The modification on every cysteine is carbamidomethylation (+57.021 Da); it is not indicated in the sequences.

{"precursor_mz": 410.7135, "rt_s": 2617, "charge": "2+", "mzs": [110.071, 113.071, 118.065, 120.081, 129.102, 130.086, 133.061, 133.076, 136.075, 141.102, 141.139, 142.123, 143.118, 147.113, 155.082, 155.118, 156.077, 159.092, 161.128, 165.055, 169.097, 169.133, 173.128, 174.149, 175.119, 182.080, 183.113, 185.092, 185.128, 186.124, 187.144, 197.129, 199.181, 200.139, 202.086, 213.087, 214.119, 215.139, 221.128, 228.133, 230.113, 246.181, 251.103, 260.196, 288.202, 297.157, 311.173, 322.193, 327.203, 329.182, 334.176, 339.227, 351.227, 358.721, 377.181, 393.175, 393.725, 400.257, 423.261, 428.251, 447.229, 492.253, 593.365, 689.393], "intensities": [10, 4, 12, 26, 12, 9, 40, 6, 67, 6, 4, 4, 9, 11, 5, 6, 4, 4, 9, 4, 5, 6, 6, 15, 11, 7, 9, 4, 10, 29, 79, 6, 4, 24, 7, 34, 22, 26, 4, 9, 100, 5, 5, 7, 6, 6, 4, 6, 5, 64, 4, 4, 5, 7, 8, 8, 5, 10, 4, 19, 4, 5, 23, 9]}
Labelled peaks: 133.061 y1+ +N, 230.113 y2+ +P, 393.175 y3+ +Y, 215.139 b2+ +TI, 329.182 b3+ +N, 428.251 b4+ +V, 213.087 y2-NH3+, 197.129 b2-H2O+, 311.173 b3-H2O+, 187.144 a2+, 400.257 a4+, 186.124 int NV-CO, 200.139 int IN-CO, 214.119 int NV, 228.133 int IN, 327.203 int INV, 377.181 int NVY, 136.075 imm Y
Sequences that fit: {"TINVYPN": 0.95}
PTMs: none | Monoisotopic mass: 819.4127 Da | Precursor mass error: -0.3 ppm | Backbone bonds with an ion: 5 of 6 | Protein's organism: Homo sapiens | Neutral mass: 819.412 Da

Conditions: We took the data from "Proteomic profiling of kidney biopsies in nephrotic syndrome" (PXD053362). Organism: Homo sapiens. Recorded for this sample: material: laser-microdissected kidney biopsy tissue (FFPE); clinical group: idiopathic nephrotic syndrome. Proteolysis: trypsin. How were the spectra acquired? On Orbitrap Exploris 480, using HCD.